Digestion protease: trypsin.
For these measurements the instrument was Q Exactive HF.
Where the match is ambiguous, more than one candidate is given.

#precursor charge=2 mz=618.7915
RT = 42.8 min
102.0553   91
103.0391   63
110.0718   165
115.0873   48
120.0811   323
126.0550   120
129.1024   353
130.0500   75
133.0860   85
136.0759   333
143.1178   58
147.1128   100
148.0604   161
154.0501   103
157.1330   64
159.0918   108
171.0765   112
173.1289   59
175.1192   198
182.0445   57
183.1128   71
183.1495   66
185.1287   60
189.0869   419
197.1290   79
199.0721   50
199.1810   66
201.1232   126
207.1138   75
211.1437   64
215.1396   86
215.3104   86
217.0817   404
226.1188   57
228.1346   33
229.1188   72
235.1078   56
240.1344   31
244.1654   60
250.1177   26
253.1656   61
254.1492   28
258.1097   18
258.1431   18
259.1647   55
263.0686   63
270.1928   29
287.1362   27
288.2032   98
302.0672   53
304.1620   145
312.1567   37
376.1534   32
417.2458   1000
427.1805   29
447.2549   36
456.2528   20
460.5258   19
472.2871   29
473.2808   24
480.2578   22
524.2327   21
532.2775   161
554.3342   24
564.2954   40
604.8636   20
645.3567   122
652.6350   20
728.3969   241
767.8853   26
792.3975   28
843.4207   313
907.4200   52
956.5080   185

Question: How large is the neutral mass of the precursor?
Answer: It is 1235.568 Da, since (m/z − 1.00728) × 2 gives that value.

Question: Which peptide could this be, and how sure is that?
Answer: SELDM[+15.9949]LDIRE
P(correct): 99%

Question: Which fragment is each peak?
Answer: 417.2458 -> y3, 189.0869 -> a2, 217.0817 -> b2, 843.4207 -> y7-CH4SO, 728.3969 -> y6-CH4SO, 956.5080 -> y8-CH4SO, 148.0604 -> y1, 532.2775 -> y4, 304.1620 -> y2, 645.3567 -> y5, 102.0553 -> E immonium, 130.0500 -> y1-H2O, 907.4200 -> y7, 199.0721 -> b2-H2O, 312.1567 -> b3-H2O, 376.1534 -> internal LDM[+15.9949], 427.1805 -> b4-H2O, 792.3975 -> y6, 287.1362 -> y2-NH3

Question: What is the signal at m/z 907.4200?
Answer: That peak, m/z 907.4200, is y7: the last 7 residues (DMLDIRE), charge 1+.

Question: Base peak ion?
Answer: m/z 417.2458 = y3; the last 3 residues (IRE), charge 1+.

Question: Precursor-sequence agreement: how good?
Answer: The expected m/z is 618.7925, making the error -1.6 ppm.